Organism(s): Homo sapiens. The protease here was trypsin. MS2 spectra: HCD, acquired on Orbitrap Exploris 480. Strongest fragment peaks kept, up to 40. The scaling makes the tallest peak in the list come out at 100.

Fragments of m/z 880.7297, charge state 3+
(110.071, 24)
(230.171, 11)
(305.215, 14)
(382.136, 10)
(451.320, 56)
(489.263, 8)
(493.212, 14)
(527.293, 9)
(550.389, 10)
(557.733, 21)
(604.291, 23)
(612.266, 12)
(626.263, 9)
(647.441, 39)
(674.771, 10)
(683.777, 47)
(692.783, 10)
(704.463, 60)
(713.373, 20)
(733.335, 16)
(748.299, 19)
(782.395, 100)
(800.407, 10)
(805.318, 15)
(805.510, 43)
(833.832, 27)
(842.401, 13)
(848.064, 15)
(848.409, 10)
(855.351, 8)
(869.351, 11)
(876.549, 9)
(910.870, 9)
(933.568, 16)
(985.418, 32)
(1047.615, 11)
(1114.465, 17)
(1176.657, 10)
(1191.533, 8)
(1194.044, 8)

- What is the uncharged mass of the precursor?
  Computed: 2639.167 Da. Method: (m/z − 1.00728) × 3.

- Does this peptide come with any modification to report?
  Yes, it carries a TMTpro tag on the N-terminus, phosphorylation on S1 and a TMTpro tag on K18.

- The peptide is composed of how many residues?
  Residue count: 18.

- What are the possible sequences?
  [+304.2071]-S[+79.9663]DDEHDEHDENGATGPVK[+304.2071] (prob. 99%)

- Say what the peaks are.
  immonium H at 110.071, intact tag at 305.215, DEH internal at 382.136, y1 at 451.320, b2-H3PO4 at 489.263, b6-H3PO4++ at 493.212, y2 at 550.389, b7-H3PO4++ at 557.733, b3-H3PO4 at 604.291, b8-H3PO4++ at 626.263, y3 at 647.441, b9-H3PO4++ at 683.777, y4 at 704.463, b4-H3PO4 at 733.335, b10-H3PO4++ at 748.299, b11-H3PO4++ at 805.318, y5 at 805.510, b12-H3PO4++ at 833.832, p-H3PO4+++ at 848.064, b13-H3PO4++ at 869.351, y6 at 876.549, y7 at 933.568, b6-H3PO4 at 985.418, y8 at 1047.615, b7-H3PO4 at 1114.465, y9 at 1176.657